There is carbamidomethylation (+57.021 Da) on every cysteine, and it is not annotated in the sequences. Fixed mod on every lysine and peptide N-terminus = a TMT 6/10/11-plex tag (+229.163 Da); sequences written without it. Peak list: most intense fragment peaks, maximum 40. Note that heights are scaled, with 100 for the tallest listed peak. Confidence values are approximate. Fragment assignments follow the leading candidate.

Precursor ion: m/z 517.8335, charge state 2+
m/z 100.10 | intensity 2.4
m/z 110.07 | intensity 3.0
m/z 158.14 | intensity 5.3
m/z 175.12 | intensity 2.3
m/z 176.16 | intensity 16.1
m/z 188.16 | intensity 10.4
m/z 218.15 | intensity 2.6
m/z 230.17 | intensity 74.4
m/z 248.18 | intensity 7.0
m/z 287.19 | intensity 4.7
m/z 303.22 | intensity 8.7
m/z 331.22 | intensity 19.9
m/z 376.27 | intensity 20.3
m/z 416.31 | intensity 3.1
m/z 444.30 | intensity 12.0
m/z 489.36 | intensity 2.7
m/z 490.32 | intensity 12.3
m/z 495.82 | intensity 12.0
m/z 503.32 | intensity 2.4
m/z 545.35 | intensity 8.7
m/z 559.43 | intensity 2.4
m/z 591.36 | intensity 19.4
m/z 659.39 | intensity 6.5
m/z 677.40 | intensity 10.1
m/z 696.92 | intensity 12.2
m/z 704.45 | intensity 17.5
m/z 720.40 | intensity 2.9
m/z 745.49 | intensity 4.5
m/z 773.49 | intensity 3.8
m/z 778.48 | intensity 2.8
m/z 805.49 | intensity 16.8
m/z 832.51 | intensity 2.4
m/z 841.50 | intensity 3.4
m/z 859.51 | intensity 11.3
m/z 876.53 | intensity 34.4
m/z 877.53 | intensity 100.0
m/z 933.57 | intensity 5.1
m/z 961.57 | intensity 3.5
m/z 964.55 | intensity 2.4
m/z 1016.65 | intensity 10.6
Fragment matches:
mz,ion
175.12,y1
331.22,b1
444.30,b2
591.36,b3
704.45,b4
303.22,a1
416.31,a2
230.17,whole tag
Best hit: TIFIVGR
Match probability: 0.95
Other candidates: none
Modifications: only the fixed ones; Matched intensity: 31%; Cleavages seen: 5 of 6; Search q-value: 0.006; From protein: Hexosyltransferase (NEMVEDRAFT_v1g125007, A7SNK7); Protein positions: 10-16; Measured neutral mass: 1033.652 Da; Order not shown by the fragments: V5-G6

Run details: organism=Nematostella vectensis. Digest: trypsin. Data were collected on Q Exactive.